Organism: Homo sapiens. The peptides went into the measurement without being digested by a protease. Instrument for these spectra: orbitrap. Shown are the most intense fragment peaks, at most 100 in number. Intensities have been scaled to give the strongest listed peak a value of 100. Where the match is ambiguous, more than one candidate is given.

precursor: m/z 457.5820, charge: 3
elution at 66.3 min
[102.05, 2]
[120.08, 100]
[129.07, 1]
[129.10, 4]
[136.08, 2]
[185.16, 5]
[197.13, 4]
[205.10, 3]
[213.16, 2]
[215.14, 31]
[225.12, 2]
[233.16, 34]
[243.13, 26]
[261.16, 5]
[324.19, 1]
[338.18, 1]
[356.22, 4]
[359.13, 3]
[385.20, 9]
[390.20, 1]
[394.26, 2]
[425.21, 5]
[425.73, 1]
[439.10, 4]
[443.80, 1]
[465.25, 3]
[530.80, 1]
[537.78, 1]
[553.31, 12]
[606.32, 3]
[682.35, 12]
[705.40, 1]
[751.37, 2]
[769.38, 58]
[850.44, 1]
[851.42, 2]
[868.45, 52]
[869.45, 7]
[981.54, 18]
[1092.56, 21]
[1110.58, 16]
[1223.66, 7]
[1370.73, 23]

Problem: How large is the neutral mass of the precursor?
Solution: 1369.724 Da; that is (m/z − 1.00728) times 3.

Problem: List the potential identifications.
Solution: FLEIVSEKSRY
Estimated confidence: 0.99

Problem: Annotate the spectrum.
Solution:
102.05,immonium E
120.08,immonium F
136.08,immonium Y
185.16,IV-CO internal
213.16,IV internal
215.14,LE-CO internal
225.12,LE-H2O internal
233.16,a2
243.13,LE internal
261.16,b2
338.18,y2
356.22,LEI internal
385.20,y6++
390.20,b3
425.21,y3
425.73,y7-H2O++
465.25,b8-NH3++
553.31,y4
682.35,y5
751.37,y6-H2O
769.38,y6
850.44,y7-H2O
868.45,y7
981.54,y8
1092.56,y9-H2O
1110.58,y9
1223.66,y10
1370.73,precursor

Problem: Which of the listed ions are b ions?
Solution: b2 and b3.

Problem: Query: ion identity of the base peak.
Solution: The ion observed at m/z 120.08 is immonium F. It represents the immonium ion of phenylalanine.

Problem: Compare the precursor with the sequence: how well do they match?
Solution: Calculated m/z 457.5820 implies an error of 0.0 ppm.